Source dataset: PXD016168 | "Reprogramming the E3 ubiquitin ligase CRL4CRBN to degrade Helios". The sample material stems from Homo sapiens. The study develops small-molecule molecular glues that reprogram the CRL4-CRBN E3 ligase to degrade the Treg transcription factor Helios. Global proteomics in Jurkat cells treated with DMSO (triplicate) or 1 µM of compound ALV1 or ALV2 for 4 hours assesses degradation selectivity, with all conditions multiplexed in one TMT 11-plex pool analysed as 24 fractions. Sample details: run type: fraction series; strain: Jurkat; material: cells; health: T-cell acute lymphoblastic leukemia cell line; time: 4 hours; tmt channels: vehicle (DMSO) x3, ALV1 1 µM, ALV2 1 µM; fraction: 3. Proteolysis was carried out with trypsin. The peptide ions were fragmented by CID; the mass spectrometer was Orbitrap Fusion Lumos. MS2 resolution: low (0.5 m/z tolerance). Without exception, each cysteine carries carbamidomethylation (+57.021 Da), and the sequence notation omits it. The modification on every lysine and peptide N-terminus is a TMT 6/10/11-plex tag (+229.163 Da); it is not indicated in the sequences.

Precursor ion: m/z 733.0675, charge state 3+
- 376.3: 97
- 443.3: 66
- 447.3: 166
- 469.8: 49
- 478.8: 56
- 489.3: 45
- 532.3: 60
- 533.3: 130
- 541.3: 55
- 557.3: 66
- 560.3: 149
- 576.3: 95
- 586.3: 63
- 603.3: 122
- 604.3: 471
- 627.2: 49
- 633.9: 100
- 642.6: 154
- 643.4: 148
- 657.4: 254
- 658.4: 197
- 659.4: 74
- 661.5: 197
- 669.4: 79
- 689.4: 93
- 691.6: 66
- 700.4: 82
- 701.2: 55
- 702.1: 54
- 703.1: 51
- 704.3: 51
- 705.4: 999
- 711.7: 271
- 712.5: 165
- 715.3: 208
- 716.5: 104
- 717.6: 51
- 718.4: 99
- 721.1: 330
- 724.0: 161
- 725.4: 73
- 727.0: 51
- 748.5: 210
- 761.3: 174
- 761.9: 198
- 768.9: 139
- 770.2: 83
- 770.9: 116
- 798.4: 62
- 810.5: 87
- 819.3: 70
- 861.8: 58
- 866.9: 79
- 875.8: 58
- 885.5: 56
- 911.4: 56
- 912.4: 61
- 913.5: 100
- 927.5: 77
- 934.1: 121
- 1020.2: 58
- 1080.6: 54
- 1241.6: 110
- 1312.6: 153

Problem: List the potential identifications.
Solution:
- TPIQEEQADAHSTLAK	99%

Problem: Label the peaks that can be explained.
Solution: 376.3 [y1], 443.3 [y6²⁺], 447.3 [y2], 478.8 [y7²⁺], 541.3 [b3], 560.3 [y3], 661.5 [y4], 669.4 [b4], 700.4 [y11²⁺], 716.5 [b11-H2O²⁺], 725.4 [b11²⁺], 748.5 [y5], 768.9 [b12²⁺], 798.4 [b5], 810.5 [b13-H2O²⁺], 819.3 [b13²⁺], 866.9 [b14-H2O²⁺], 911.4 [b15²⁺], 927.5 [b6], 934.1 [y15²⁺], 1241.6 [b9], 1312.6 [b10]

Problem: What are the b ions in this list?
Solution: b3, b4, b5, b6, b9, b10, b11, b12, b13 and b15.

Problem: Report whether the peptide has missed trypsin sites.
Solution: It has none.

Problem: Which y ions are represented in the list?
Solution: y1, y2, y3, y4, y5, y6, y7, y11 and y15.